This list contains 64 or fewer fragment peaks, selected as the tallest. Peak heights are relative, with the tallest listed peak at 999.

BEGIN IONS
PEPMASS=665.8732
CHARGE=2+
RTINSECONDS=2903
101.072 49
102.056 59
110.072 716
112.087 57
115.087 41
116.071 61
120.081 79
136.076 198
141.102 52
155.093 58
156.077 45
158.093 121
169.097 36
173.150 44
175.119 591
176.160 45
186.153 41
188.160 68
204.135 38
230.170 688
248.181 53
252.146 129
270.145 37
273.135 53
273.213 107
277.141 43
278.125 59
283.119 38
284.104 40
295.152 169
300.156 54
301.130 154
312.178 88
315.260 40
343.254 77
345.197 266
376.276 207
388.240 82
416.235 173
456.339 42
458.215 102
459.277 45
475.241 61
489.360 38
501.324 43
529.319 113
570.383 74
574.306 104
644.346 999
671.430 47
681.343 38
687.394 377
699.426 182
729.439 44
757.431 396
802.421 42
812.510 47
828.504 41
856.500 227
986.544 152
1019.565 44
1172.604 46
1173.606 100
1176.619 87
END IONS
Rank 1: (+229.16)-DALDIVYHR
Est. probability: 99%
PTMs: a TMT 6/10/11-plex tag on the N-terminus
Molecular formula: C57[13C]4H96N15[15N]O17
Theoretical neutral mass: 1329.7244 Da
Error: +5.6 ppm
Matched intensity: 73%
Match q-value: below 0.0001
Source protein: Nebulin (Neb, A0A571BF58)
Peak identities: y1 (175.12) | y2 (312.18) | y3 (475.24) | y4 (574.31) | y5 (687.39) | y6 (802.42) | y8 (986.54) | b1 (345.20) | b2 (416.24) | b3 (529.32) | b4 (644.35) | b5 (757.43) | b6 (856.50) | b7 (1019.57) | y1-17 (158.09) | y2-17 (295.15) | y3-17 (458.22) | a2 (388.24) | a3 (501.32) | a5 (729.44) | a6 (828.50) | int(YH-28) (273.14) | int(ALD) (300.16) | int(YH) (301.13) | Imm-H (110.07) | Imm-R-17 (112.09) | Imm-Y (136.08) | whole tag (230.17)

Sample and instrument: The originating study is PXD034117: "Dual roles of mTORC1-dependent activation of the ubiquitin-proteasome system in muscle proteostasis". Sampled organism(s): Mus musculus. Conditions of this sample: material: skeletal muscle. Proteolytic enzyme: trypsin. Acquired on Q Exactive HF.